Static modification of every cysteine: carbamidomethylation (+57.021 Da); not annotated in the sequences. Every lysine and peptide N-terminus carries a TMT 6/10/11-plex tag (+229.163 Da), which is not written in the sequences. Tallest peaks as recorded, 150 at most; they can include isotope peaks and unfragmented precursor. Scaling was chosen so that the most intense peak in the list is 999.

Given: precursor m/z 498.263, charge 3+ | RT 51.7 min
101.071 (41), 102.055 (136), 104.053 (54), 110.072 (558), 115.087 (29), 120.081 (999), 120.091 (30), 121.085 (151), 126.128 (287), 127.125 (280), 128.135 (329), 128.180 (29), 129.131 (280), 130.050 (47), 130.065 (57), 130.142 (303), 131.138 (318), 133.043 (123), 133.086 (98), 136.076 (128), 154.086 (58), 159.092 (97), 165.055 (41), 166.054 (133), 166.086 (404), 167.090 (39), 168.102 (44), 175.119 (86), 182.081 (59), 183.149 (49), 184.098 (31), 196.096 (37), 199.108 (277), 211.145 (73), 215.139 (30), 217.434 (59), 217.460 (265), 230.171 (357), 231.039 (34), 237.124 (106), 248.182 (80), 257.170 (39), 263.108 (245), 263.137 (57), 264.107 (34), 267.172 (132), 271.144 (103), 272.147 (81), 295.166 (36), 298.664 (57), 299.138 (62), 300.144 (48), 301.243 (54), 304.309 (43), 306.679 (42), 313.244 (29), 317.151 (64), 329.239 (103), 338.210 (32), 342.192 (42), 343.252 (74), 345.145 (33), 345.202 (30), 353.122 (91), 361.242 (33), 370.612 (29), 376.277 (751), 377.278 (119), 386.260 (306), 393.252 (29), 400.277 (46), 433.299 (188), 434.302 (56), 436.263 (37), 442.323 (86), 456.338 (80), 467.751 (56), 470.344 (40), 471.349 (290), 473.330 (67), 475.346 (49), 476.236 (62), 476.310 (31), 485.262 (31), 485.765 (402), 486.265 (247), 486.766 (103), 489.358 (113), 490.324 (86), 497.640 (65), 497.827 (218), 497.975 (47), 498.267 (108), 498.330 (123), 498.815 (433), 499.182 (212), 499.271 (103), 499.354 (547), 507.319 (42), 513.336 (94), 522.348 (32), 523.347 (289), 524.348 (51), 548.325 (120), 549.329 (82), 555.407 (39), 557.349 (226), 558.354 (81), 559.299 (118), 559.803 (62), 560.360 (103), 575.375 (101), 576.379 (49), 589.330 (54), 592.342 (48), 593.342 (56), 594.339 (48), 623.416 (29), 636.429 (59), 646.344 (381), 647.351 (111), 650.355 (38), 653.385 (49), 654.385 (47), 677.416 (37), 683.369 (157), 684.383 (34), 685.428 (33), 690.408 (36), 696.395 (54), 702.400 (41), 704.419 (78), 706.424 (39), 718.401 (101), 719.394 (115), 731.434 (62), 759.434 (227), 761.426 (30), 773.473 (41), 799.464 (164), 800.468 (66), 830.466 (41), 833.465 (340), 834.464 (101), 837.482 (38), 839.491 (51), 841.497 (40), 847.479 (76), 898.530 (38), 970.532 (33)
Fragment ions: imm. F = 120.081 | imm. H = 110.072 | b6++ = 485.765 | cleaved tag = 230.171 | b5+ = 833.465 | reporter ion = 128.135 | reporter ion = 131.138 | reporter ion = 130.142 | reporter ion = 126.128 | reporter ion = 127.125 | reporter ion = 129.131 | y2-CH4SO+ = 199.108 | b6++ isotope = 486.265 | y2+ = 263.108 | b3+ = 557.349 | imm. F isotope = 121.085 | imm. E = 102.055 | y1+ = 166.054 | b7++ = 559.299 | b1+ = 329.239 | b6++ 2nd isotope = 486.766 | b5+ isotope = 834.464 | b2+ = 442.323 | b3+ isotope = 558.354 | b4+ = 704.419 | b7++ isotope = 559.803 | imm. M = 104.053 | a1+ = 301.243 | b6+ = 970.532
Plausible peptides:
1) VLDFEHFLPM[+15.9949]: 98%
PTMs: oxidation on M10 | Molecular formula: C68[13C]4H106N13[15N]O18S | Calculated mass: 1491.7635 Da | Bond coverage: 9 of 9 | Termini: one end was not made by the enzyme | Order not shown by the fragments: none

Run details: In terms of species, the sample is from Rattus norvegicus. Sample conditions: material: adenohypophysis; multiplexed conditions: negative control and GnRH (gonadorelin) treated. Peptides were produced with trypsin as the protease. The measurements used Q Exactive HF as the mass spectrometer and HCD for fragmentation.